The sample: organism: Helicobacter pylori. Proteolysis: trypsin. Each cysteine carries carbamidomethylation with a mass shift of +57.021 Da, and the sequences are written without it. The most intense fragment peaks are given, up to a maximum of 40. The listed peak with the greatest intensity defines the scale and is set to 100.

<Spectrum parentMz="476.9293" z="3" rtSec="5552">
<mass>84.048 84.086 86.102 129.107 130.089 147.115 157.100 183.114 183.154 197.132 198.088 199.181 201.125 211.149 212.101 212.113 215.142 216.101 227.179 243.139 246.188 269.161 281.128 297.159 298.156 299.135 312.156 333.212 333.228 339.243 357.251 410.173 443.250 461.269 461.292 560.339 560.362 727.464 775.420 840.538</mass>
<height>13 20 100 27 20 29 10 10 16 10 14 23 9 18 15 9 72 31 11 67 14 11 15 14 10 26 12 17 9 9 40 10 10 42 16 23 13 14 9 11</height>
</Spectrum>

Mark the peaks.
y1 +K 147.115 | y3 +SV 333.212 | y5 +GA 461.269 | y6 +V 560.339 | y8 +SQ 775.420 | b2 +LE 243.139 | b4 +IS 443.250 | a2 215.142 | int SPN 299.135

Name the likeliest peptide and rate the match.
LEISPNSQVGASVK
Est. probability: 99%

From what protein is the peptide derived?
Dihydroneopterin aldolase (BB468_02035, A0AB36S1H9, Helicobacter pylori), residues 97 to 110 (shared; other genes: 35).

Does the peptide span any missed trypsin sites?
No site was missed.

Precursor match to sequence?
That is an error of +2.8 ppm, since the calculated m/z is 476.9279.